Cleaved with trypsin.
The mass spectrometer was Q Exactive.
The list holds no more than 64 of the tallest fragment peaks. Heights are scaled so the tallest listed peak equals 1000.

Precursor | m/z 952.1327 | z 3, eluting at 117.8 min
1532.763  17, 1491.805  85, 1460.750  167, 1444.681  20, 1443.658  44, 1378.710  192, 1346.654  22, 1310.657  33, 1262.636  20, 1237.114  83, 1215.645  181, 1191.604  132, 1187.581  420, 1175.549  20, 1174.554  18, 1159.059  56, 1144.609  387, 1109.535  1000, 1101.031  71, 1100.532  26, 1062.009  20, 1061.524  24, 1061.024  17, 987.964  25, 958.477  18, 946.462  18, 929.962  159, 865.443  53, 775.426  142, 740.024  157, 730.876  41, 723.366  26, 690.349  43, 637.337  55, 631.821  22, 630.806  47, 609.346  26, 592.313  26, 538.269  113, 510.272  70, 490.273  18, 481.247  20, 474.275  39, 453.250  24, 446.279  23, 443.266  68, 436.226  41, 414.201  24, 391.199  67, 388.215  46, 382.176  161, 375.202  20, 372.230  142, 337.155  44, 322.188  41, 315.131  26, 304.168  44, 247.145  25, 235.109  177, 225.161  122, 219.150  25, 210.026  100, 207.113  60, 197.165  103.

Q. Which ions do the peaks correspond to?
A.
207.11 → a2
219.15 → FV-CO internal
235.11 → b2
247.15 → FV internal
304.17 → y4++
322.19 → y2
375.20 → AFVG internal
382.18 → b3
388.22 → y6++
453.25 → a4
481.25 → b4
510.27 → a5
538.27 → b5
609.35 → a6
630.81 → y11++
637.34 → b6
723.37 → y13++
775.43 → y6
865.44 → y16++
929.96 → y17++
946.46 → parent-NH3+++
1100.53 → y20-H2O++
1101.03 → y20-NH3++
1109.54 → y20++
1159.06 → y21++
1187.58 → y22++
1237.11 → y23++
1310.66 → y24++

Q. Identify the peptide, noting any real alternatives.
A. YAFVGVPFDEGNIGKPGSEDAPREFR
Posterior probability: 0.99
Another precursor seems to contribute: AGADVLYAPGITDIEMIR (2+), giving b4 315.13, b5 414.20, b7 690.35, y10 1144.61, y11 1215.65, y12 1378.71, y13 1491.81